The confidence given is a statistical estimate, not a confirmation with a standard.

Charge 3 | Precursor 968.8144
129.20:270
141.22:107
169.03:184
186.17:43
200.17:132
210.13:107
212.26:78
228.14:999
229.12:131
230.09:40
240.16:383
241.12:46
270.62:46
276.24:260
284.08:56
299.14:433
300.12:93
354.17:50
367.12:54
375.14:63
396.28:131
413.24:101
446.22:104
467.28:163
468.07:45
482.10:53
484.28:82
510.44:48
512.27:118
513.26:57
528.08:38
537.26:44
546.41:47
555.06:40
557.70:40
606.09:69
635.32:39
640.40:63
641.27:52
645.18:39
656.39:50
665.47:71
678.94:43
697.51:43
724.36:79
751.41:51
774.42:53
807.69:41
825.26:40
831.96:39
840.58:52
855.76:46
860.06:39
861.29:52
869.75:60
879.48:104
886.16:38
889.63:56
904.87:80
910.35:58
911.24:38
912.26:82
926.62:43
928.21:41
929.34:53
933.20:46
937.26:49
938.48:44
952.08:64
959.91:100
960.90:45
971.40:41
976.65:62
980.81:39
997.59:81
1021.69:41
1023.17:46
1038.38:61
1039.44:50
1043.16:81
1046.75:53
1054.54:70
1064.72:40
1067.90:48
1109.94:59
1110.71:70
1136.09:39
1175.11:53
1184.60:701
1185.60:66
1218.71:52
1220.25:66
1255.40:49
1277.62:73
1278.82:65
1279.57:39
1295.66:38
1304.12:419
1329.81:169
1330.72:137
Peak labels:
| m/z | ion |
|---|---|
| 228.14 | b2 |
| 299.14 | b3 |
| 1304.12 | y26++ |
| 276.24 | y2 |
| 1329.81 | y13 |
| 467.28 | b5 |
| 1330.72 | y13 13C |
| 200.17 | a2 |
| 396.28 | b4 |
| 210.13 | b2-H2O |
| 446.22 | y4 |
| 976.65 | y9 |
| 889.63 | y8 |
| 774.42 | y7 |
| 635.32 | b7 |
Best match: (+27.99)-AQAPAAPADEVKPAETPAANSDQTVAVKE
Confidence: 40%

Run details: organism=Sus scrofa domesticus. The study asks which proteins in seminal plasma extracellular vesicles relate to sperm motility in boars. Eight Duroc boars were split into high and low sperm motility groups (four each), and vesicle proteomes were compared by label-free LC-MS/MS alongside whole-transcriptome sequencing. Sample conditions: strain: Duroc; material: seminal plasma extracellular vesicles; method: nano-LC C18, Orbitrap Fusion Lumos, positive mode, data-dependent acquisition. Protease used: trypsin. Precursors were fragmented using HCD. Fragments were measured at unit resolution, so match them within 0.5 m/z.